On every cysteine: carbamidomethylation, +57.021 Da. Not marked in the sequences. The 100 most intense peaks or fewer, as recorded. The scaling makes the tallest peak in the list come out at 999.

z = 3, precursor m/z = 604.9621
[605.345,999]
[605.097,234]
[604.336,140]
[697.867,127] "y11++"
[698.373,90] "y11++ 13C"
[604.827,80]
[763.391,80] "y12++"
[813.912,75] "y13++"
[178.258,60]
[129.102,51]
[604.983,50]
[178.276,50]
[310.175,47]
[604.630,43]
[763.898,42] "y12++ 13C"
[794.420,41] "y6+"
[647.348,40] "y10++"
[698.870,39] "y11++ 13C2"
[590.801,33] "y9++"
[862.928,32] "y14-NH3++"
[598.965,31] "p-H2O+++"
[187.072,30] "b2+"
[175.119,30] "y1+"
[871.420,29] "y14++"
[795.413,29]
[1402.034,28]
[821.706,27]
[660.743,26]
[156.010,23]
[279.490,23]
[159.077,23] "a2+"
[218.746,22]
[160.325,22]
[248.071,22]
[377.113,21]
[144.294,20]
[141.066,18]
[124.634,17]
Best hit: ADTMTLEEKSEFKQR (confidence 99%)
Elemental formula: C76H125N21O28S
Monoisotopic mass: 1811.8724 Da
Cleavages seen: 8 of 14
From protein: Neuronal-specific septin-3 (Septin3, Q9Z1S5)
Location: 209-223
Organism: Mus musculus
Precursor neutral mass: 1811.864 Da

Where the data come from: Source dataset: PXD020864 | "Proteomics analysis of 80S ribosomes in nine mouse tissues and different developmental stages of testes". organism=Mus musculus. The sample: material: brain; time: adult; extract: 80S ribosome (monosome) proteins. Digested with trypsin. MS instrument: Orbitrap Fusion Lumos | fragmentation: HCD.